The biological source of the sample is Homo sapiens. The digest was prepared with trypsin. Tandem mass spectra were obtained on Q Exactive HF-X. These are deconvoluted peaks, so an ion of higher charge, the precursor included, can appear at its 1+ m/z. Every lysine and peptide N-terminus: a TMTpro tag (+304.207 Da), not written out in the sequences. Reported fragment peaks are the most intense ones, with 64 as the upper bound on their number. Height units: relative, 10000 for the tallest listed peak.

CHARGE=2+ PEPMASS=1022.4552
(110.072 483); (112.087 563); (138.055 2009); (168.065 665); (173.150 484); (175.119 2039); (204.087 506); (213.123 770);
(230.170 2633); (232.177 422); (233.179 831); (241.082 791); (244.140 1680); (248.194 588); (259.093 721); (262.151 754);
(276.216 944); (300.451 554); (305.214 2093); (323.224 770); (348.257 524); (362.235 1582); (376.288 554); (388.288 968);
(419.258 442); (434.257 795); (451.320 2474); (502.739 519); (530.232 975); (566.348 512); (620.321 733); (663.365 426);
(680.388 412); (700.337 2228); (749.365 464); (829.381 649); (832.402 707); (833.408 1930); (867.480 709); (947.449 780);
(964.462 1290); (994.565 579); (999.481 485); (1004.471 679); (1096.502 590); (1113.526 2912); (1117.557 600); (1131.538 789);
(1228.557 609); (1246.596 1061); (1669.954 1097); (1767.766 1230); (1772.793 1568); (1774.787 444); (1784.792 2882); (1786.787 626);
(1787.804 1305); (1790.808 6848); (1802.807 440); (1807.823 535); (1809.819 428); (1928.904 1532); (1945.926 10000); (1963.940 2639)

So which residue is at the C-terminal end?
Arginine, i.e. R.

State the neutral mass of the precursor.
The calculation (m/z − 1.00728) × 2 returns 2042.896 Da.

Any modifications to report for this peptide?
Yes, this peptide has phosphorylation on S17.

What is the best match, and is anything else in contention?
GGGGGQDNGLEGLGNDS(+79.97)R (99%)

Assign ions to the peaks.
1113.526 [y11-H3PO4], 700.337 [y7-H3PO4], 305.214 [intact tag], 175.119 [y1], 833.408 [b7], 244.140 [y2-H3PO4], 362.235 [b1], 1246.596 [b11], 530.232 [y5-H3PO4], 947.449 [b8], 1004.471 [b9], 829.381 [y8-H3PO4], 1228.557 [y12-H3PO4], 1117.557 [b10], 112.087 [imm(R-NH3)], 999.481 [y10-H3PO4], 419.258 [b2]

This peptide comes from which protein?
U1 small nuclear ribonucleoprotein 70 kDa (SNRNP70, P08621), residues 394 to 411.

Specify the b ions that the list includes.
b1, b2, b7, b8, b9, b10 and b11.

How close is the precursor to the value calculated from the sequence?
With a calculated m/z of 1022.4562, the error comes to -1.0 ppm.

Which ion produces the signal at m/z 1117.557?
The ion b10 gives the peak at m/z 1117.557; it corresponds to the first 10 residues (GGGGGQDNGL), charge 1+.